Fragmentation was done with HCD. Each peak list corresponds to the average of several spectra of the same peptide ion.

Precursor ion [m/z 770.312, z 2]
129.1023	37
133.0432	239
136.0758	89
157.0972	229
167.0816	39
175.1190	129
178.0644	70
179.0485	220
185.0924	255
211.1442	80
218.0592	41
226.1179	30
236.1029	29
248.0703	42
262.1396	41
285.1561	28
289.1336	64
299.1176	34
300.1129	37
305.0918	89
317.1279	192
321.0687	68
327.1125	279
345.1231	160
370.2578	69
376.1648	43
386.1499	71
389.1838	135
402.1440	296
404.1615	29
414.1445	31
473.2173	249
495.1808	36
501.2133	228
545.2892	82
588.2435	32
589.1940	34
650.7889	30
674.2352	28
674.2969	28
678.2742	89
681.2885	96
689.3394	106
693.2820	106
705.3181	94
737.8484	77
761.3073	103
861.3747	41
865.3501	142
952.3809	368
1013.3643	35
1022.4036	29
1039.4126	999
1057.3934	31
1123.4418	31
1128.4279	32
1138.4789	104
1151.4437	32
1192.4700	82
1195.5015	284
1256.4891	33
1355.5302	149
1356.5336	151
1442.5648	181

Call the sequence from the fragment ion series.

The precursor's neutral mass is 1538.609 Da, given m/z 770.312 and charge 2+.

y ions read from the C-terminal end; the starting point is water plus a proton (19.018):
y ion 179.0485: +160.0307 = a gap, perhaps C + G
y ion 389.1838: +210.1353 = a gap, perhaps L/I + P
y ion 545.2892: +156.1054 = R
y ion 705.3181: +160.0289 = a gap, perhaps C + G
y ion 865.3501: +160.0320 = a gap, perhaps C + G
y ion 952.3809: +87.0308 = S
y ion 1039.4126: +87.0317 = S
y ion 1138.4789: +99.0663 = V
y ion 1195.5015: +57.0226 = G
y ion 1355.5302: +160.0287 = a gap, perhaps C + G
y ion 1442.5648: +87.0346 = S
Remaining mass between the last y ion and MH+: 97.05 = P

The b ladder begins at 1.007 (a proton) and is read from the N-terminus:
b2 185.0924: +184.0851 = a gap, perhaps P + S
b ion 345.1231: +160.0307 = a gap, perhaps C + G
b ion 402.1440: +57.0209 = G
b ion 501.2133: +99.0693 = V
b ion 588.2435: +87.0302 = S
b ion 1151.4437: +563.2002 = a gap of unknown composition
Delta (MH+ - H2O - last b): 370.16 = a gap of unknown composition

Combined: PS<160.0307>GVSS<160.0320><160.0289>R<210.1353><160.0307>. These steps give only the mass of each gap.

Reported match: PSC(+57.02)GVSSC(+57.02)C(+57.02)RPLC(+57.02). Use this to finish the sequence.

C(+57.02) weighs 160.031, for the gap of 160.0307.
C(+57.02) weighs 160.031, for the gap of 160.0320.
C(+57.02) weighs 160.031, for the gap of 160.0289.
PL weighs 210.137, for the gap of 210.1353.
C(+57.02) weighs 160.031, for the gap of 160.0307.
Its calculated mass is 1538.610 Da, and the precursor gives 1538.609.

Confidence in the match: high, 99%
Peak labels:
133.0432	immonium C(cam)
157.0972	a2
167.0816	b2-H2O
179.0485	y1
185.0924	b2
211.1442	internal PL
218.0592	internal C(+57.02)G
248.0703	internal SC(+57.02)
305.0918	internal SC(+57.02)G
317.1279	a3
321.0687	internal C(+57.02)C(+57.02)
327.1125	b3-H2O
345.1231	b3
389.1838	y3
402.1440	b4
404.1615	internal SC(+57.02)GV
473.2173	a5
501.2133	b5
545.2892	y4
588.2435	b6
678.2742	y11++
681.2885	b12++
705.3181	y5
761.3073	prec-H2O++
865.3501	y6
952.3809	y7
1039.4126	y8
1123.4418	a10
1138.4789	y9
1151.4437	b10
1195.5015	y10
1355.5302	y11
1356.5336	y11 iso1
1442.5648	y12